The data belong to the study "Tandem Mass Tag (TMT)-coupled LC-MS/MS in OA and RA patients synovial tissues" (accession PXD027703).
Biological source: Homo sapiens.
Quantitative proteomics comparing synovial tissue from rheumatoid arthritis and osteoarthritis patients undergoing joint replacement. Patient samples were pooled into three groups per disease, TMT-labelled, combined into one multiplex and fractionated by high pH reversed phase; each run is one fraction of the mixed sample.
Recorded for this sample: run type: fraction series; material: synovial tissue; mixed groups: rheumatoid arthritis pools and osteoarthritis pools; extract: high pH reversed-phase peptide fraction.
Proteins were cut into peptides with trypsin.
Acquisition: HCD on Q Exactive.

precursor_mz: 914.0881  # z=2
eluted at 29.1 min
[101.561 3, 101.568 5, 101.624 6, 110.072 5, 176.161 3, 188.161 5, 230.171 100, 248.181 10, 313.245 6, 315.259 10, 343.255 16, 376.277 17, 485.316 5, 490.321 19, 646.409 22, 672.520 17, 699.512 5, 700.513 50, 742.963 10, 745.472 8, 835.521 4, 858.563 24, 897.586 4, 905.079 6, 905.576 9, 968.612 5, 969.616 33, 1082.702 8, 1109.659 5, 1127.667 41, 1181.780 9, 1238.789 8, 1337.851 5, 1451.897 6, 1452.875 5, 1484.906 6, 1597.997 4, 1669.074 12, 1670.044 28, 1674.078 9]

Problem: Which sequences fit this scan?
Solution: (+229.16)-LK(+229.16)PGDLVGVNK(+229.16), 99%

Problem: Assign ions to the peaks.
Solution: 230.171 tag ion, 315.259 a(1), 343.255 b(1), 376.277 y(1), 485.316 b(5)^2+, 490.321 y(2), 646.409 y(4), 672.520 a(2), 700.513 b(2), 742.963 y(10)^2+, 745.472 y(5), 858.563 y(6), 905.079 precursor-H2O^2+, 905.576 precursor-NH3^2+, 969.616 b(5), 1082.702 b(6), 1109.659 y(9)-H2O, 1127.667 y(9), 1181.780 b(7), 1238.789 b(8), 1337.851 b(9), 1451.897 b(10), 1484.906 y(10)

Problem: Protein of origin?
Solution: 26S proteasome regulatory subunit 6A (PSMC3, P17980), residues 145 to 155.

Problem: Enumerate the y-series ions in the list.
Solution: y1, y2, y4, y5, y6, y9 and y10.